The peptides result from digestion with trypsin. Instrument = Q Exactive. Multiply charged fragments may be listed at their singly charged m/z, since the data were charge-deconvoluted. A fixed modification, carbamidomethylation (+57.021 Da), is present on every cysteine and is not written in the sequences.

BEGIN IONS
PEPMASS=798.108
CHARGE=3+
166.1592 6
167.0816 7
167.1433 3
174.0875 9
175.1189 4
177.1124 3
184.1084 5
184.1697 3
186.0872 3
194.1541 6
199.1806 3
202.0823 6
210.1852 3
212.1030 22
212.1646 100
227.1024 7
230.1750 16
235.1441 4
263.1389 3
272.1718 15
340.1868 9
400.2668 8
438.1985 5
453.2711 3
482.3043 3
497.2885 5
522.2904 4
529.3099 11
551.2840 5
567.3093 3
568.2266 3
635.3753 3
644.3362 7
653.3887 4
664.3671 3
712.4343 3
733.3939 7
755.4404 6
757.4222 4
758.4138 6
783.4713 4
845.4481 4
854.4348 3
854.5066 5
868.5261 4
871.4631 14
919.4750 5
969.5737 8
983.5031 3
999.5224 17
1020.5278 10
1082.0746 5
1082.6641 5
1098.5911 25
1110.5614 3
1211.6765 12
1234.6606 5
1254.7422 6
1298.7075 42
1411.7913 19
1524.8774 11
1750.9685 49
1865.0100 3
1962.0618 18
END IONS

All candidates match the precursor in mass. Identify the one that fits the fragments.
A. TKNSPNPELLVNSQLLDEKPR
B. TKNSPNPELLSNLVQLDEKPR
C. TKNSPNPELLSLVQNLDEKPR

Answer: C
b and y ions matched in the spectrum: 13 for A, 14 for B and 17 for C.

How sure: strong
Labelled peaks: 1750.9685 is y15; 1298.7075 is y11; 1098.5911 is y9; 212.1030 is internal PN; 1411.7913 is y12; 1962.0618 is y17; 999.5224 is y8; 272.1718 is y2; 871.4631 is y7; 1211.6765 is y10; 529.3099 is y4; 1524.8774 is y13; 340.1868 is internal PEL; 174.0875 is internal NS-CO; 400.2668 is y3; 644.3362 is y5; 227.1024 is internal PE; 202.0823 is internal NS; 1082.0746 is y19++; 551.2840 is internal PNPEL; 438.1985 is internal PNPE; 184.1084 is internal PN-CO; 653.3887 is internal PELLSL; 175.1189 is y1; 757.4222 is y6; 664.3671 is internal PNPELL; 1865.0100 is y16; 453.2711 is internal PELL; 854.4348 is y7-NH3